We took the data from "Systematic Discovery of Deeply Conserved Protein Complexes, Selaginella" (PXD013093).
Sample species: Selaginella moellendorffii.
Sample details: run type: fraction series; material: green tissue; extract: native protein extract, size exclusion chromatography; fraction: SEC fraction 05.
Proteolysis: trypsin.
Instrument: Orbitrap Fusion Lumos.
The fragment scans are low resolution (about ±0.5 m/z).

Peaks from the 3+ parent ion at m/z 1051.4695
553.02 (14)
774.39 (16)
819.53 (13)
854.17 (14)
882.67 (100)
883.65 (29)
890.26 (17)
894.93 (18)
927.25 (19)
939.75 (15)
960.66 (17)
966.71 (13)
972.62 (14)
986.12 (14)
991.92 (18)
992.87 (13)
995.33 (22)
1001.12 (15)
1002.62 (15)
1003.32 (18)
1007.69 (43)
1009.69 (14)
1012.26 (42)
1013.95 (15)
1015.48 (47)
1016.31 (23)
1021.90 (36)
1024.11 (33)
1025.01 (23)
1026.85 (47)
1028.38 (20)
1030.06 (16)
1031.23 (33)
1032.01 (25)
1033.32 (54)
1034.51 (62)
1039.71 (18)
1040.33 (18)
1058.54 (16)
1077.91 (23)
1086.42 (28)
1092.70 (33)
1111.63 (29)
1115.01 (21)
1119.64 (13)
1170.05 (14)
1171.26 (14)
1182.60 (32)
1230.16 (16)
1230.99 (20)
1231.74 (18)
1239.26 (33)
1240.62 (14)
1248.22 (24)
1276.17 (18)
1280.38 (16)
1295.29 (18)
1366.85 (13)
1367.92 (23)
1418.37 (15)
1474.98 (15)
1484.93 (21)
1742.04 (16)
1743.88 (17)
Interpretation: ASSATEEIHEN[+0.9840]GEEEQSNVEVPHEVSEGK
Posterior probability: 75%
Other candidates: something else, 25%
Assigned peaks:
- 882.67: y(8)+
- 883.65: y(8)+ 13C
- 972.62: b(18)++
- 991.92: y(18)++
- 1021.90: b(19)++
- 1086.42: b(20)++
- 1182.60: y(21)++
- 1230.16: y(22)-H2O++
- 1239.26: y(22)++